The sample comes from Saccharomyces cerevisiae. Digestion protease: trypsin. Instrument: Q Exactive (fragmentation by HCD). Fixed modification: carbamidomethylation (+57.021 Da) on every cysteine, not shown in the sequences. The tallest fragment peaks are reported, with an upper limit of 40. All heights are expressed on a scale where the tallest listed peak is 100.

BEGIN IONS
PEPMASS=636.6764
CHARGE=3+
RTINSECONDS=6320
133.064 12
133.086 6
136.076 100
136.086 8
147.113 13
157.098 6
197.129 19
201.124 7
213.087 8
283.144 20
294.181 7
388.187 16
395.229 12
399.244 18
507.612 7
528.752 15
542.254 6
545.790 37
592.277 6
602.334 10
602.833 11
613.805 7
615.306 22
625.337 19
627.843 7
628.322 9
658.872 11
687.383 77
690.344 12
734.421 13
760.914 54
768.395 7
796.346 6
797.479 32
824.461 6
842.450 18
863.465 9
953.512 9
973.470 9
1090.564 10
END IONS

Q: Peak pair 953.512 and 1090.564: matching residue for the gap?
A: Taking the difference yields 137.052, in agreement with histidine (H), residue mass 137.059.

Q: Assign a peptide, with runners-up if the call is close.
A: [Gln->pyro-Glu]-QIYFGLIHEAKPYFAK
Est. probability: 99%

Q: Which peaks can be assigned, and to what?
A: 147.113 -> y1 +K; 625.337 -> y5; 824.461 -> y7 +AK; 953.512 -> y8 +E; 1090.564 -> y9 +H; 545.790 -> y9²⁺; 602.334 -> y10²⁺ +I; 658.872 -> y11²⁺ +L; 687.383 -> y12²⁺ +G; 760.914 -> y13²⁺ +F; 507.612 -> y13³⁺; 842.450 -> y14²⁺ +Y; 388.187 -> b3 +[Gln->pyro-Glu]-QIY; 592.277 -> b5 +FG; 201.124 -> y2-NH3; 197.129 -> a2; 136.076 -> Imm-Y; 602.833 -> y10²⁺+i